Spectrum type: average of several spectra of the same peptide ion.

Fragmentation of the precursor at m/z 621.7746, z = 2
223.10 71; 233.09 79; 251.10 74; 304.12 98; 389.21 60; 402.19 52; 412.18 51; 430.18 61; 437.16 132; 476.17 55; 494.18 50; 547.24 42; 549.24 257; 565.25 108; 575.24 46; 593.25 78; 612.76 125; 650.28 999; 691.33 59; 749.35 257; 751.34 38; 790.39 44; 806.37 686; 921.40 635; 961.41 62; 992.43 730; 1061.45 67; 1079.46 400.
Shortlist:
#1 YSADGVTC(cam)VDR	confident
Bonds covered: 8 of 10
Explained peaks: 389.21 [y3], 549.24 [y4], 650.28 [y5], 749.35 [y6], 806.37 [y7], 921.40 [y8], 992.43 [y9], 1079.46 [y10], 251.10 [b2], 437.16 [b4], 494.18 [b5], 593.25 [b6], 1061.45 [y10-H2O], 233.09 [b2-H2O], 304.12 [b3-H2O], 476.17 [b5-H2O], 575.24 [b6-H2O], 223.10 [a2], 565.25 [a6], 612.76 [precursor-H2O²⁺]

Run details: organism=Zea mays. Dissociation method: CID.